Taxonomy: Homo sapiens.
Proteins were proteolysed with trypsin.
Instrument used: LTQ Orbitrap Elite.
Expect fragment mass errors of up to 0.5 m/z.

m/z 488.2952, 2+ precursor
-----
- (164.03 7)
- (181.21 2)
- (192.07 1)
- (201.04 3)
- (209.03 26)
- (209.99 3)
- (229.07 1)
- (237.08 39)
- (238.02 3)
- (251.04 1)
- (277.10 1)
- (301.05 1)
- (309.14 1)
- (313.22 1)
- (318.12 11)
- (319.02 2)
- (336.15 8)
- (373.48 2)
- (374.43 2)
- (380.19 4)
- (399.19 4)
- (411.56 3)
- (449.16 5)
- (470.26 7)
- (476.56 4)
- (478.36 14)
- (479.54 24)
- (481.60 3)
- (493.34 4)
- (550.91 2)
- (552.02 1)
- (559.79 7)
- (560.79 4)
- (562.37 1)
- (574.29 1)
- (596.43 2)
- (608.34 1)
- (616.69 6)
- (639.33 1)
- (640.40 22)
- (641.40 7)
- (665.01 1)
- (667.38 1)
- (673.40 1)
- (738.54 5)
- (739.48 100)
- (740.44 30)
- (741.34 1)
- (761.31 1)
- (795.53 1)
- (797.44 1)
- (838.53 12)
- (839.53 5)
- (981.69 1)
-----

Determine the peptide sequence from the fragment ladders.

Precursor: m/z 488.2952; charge: 2+; neutral mass: 974.576 Da.

y ladder, starting at 19.018 for water plus a proton, read from the C-terminus:
y 181.21: +162.19 = a gap that this step does not resolve
y 380.19: +198.98 = perhaps A + K/Q (order unknown)
y 493.34: +113.15 = L/I
y 640.40: +147.06 = F
y 739.48: +99.08 = V
y 838.53: +99.05 = V
Subtracting the last y ion from MH+: 137.05 = H

b series (read from the N-terminus; start 1.007, a proton):
b2 237.08: +236.07 = perhaps H + V (order unknown)
b3 336.15: +99.07 = V
b5 596.43: +260.28 = perhaps E + M, or F + L/I, or L/I + M(+15.99), or P + Y (order unknown)
b6 667.38: +70.95 = A
Final b -> MH+ less water: 290.19 = a gap that this step does not resolve

Across the two ladders, b 667.38 to the complement of y 181.21: 128.00 = K/Q

That gives HVVFLA(K/Q)<gap 162.19>; these steps do not settle the rest. Any L could be I.

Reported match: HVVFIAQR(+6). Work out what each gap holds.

162.19: R(+6), 162.121 by calculation
The peptide's calculated mass is 974.576 Da.

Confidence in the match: 0.99
Annotated peaks: 739.48: y6; 237.08: b2; 740.44: y6 isotope; 209.03: a2; 479.54: precursor-H2O++; 640.40: y5; 838.53: y7; 318.12: b3-H2O; 336.15: b3; 164.03: y1-NH3; 641.40: y5 isotope; 839.53: y7 isotope; 380.19: y3; 493.34: y4; 181.21: y1; 596.43: b5; 667.38: b6